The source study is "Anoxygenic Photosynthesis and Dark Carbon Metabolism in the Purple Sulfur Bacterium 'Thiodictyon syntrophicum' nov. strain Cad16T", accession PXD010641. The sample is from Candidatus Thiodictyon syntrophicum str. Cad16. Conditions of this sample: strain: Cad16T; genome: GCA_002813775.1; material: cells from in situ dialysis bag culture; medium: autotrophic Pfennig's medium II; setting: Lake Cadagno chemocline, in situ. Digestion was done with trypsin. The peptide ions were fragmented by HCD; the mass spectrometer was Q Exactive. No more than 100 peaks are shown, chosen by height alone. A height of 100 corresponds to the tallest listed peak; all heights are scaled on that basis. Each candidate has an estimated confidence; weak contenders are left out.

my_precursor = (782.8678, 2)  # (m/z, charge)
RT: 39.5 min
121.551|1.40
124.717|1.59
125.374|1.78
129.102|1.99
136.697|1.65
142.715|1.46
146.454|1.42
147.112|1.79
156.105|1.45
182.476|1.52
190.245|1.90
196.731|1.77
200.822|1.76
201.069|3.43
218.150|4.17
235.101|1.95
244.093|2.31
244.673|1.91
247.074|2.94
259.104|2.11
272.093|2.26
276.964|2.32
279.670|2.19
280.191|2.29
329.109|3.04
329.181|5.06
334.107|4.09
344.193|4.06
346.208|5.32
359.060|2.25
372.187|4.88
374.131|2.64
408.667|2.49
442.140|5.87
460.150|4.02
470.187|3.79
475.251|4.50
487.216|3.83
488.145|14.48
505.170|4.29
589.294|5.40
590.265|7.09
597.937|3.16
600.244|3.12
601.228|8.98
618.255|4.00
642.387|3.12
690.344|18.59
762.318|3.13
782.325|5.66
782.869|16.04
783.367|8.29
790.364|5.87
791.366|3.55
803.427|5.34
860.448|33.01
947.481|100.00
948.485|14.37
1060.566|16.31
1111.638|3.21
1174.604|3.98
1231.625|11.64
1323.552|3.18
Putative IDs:
- MN[+0.9840]SGNISGLTNEQAK - 98%
Matched intensity: 76%
From protein: Light-harvesting protein (THSYN_31000, A0A2K8UIG6)
Species: Candidatus Thiodictyon
Order not shown by the fragments: M1-N2
Matched peaks: {"947.481": "y9", "860.448": "y8", "690.344": "y6", "1060.566": "y10", "782.869": "p^2+", "488.145": "b5-NH3", "948.485": "y9 isotope", "1231.625": "y12", "601.228": "b6-NH3", "783.367": "p^2+ isotope", "589.294": "y5", "803.427": "y7", "346.208": "y3", "329.181": "y3-NH3", "372.187": "int(SGNI)", "475.251": "y4", "505.170": "b5", "218.150": "y2", "334.107": "b3", "618.255": "b6", "1174.604": "y11", "762.318": "b8", "600.244": "b6-H2O", "247.074": "b2", "374.131": "int(N[+0.9840]SGN)", "244.093": "int(NE)", "259.104": "int(SGN)", "129.102": "y1-H2O", "147.112": "y1"}